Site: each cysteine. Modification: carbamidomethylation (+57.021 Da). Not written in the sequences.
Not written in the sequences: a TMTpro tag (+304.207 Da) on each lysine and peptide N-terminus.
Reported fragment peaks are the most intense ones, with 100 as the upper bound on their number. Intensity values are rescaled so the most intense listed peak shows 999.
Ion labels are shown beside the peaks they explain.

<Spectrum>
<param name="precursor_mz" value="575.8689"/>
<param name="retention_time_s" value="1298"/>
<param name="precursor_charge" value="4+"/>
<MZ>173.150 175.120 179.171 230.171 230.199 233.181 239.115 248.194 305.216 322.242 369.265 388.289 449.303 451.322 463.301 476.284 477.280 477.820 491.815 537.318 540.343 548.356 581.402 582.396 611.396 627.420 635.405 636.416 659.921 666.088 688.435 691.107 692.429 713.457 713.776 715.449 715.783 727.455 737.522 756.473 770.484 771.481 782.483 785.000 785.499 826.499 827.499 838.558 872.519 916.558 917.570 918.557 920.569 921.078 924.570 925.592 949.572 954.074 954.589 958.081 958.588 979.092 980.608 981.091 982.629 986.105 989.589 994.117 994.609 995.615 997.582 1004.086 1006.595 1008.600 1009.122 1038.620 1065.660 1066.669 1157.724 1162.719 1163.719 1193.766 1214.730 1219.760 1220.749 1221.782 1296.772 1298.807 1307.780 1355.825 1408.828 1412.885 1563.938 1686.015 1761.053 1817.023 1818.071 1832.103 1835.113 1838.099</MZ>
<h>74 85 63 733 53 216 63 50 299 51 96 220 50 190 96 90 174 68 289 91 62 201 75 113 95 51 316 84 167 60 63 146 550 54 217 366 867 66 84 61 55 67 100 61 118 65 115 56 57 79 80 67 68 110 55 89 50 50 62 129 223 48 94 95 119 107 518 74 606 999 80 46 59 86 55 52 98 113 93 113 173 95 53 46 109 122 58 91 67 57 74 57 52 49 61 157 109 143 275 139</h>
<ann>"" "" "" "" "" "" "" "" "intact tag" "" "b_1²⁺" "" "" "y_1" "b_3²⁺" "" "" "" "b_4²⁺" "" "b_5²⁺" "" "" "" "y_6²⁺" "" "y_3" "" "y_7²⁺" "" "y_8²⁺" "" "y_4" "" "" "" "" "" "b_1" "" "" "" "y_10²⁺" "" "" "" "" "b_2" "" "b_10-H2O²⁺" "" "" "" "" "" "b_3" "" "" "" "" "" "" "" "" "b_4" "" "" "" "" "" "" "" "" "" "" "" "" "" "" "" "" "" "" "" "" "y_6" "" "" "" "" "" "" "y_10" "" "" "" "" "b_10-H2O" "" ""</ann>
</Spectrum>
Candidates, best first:
- KTSGPPKGPSK | 0.99
Modified residues: only the fixed ones | Precursor error: +4.1 ppm | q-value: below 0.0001 | Protein: Cysteine-rich protein 2 (Crip2, Q9DCT8) | Residues: 102-112 | Protein's organism: Mus musculus | Measured neutral mass: 2299.446 Da

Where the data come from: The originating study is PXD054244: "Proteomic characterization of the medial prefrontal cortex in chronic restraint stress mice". Taxonomy: Mus musculus. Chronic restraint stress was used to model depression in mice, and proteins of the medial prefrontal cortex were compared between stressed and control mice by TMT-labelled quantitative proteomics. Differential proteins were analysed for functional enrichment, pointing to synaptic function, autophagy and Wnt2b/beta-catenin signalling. Sample details: material: medial prefrontal cortex. Cleavage enzyme: trypsin. These spectra were measured on Orbitrap Fusion Lumos.